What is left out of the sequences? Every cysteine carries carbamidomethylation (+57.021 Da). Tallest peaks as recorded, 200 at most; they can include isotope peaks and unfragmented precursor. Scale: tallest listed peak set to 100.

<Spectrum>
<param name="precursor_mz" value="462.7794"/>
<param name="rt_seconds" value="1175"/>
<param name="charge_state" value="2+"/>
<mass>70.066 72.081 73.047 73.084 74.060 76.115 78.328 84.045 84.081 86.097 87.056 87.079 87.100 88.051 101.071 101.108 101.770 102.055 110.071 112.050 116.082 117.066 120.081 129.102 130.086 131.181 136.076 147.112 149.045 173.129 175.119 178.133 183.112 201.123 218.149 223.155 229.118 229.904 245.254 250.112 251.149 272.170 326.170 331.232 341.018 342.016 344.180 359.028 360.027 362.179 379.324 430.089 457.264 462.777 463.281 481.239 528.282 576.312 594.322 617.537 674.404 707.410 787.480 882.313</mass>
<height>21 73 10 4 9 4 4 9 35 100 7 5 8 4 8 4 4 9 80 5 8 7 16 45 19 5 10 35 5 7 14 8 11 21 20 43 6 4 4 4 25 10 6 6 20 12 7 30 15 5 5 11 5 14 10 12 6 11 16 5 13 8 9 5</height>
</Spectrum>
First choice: HIETLLAK, 99%
Modified residues: none
Calculated mass: 923.5440 Da
Precursor mass error: +0.2 ppm
Bond coverage: 5 of 7
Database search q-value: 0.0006
Taxon: Pseudoramibacter alactolyticus
Precursor neutral mass: 923.544 Da
Residues the ladder does not order: H1-I2, E3-T4
Fragment annotation:
y1 147.112
y2 218.149
y3 331.232
y6 674.404
b2 251.149
b4 481.239
b5 594.322
b6 707.410
y1-18 129.102
y1-17 130.086
y2-17 201.123
b3-18 362.179
b5-18 576.312
a2 223.155
precursor^2+ 462.777
int IET-18 326.170
int IET 344.180
int IETL 457.264
T immonium 74.060
E-18 immonium 84.045
K-17 immonium 84.081
L/I immonium 86.097
K immonium 101.108
E immonium 102.055
H immonium 110.071
L/I immonium iso1 87.100
precursor^2+ iso1 463.281

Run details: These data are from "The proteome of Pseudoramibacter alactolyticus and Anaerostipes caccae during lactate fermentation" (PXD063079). Organisms in this study: Anaerostipes caccae and Pseudoramibacter alactolyticus. Sample details: material: cells; time: mid-exponential phase. Digestion of the proteins employed trypsin. Instrument: Q Exactive; fragmentation: HCD.